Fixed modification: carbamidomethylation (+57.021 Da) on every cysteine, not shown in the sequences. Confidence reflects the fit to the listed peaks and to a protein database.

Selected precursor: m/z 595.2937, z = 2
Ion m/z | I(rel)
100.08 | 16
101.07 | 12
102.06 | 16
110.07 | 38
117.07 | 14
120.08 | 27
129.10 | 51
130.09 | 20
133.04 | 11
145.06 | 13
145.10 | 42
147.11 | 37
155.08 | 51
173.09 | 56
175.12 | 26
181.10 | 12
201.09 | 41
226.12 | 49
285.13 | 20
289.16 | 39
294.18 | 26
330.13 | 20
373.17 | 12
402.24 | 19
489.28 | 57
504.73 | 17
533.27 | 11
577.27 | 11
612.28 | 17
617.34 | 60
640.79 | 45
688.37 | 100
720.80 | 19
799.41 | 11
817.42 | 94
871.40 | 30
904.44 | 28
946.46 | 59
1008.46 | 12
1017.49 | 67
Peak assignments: 175.12 -> y1 | 289.16 -> y3 | 402.24 -> y4 | 489.28 -> y5 | 617.34 -> y6 | 688.37 -> y7 | 817.42 -> y8 | 946.46 -> y9 | 1017.49 -> y10 | 173.09 -> b2 | 373.17 -> b4 | 799.41 -> y8-H2O | 155.08 -> b2-H2O | 226.12 -> b3-H2O | 145.10 -> a2 | 201.09 -> int(AQ[Deamidated]) | 330.13 -> int(AQ[Deamidated]E) | 101.07 -> Imm-Q | 102.06 -> Imm-E
Possible identities:
1. ATAQ[Deamidated]EAQSLGGR (confident, 99%)
Modified residues: deamidation on Q4 | Formula: C47H80N16O20 | Calculated monoisotopic mass: 1188.5735 Da | Error: -0.5 ppm | Cleavages seen: 9 of 11 | Source protein: Dehydrogenase/reductase SDR family member 1 (Dhrs1, Q99L04) | Protein positions: 46-57 | Taxon: Mus musculus | Measured neutral mass: 1188.573 Da

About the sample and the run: This one is from Mus musculus. Conditions of this sample: genotype: wild type; material: intestine; extract: integral membrane fraction (carbonate-extracted); time: adult. Protein digestion was performed with trypsin.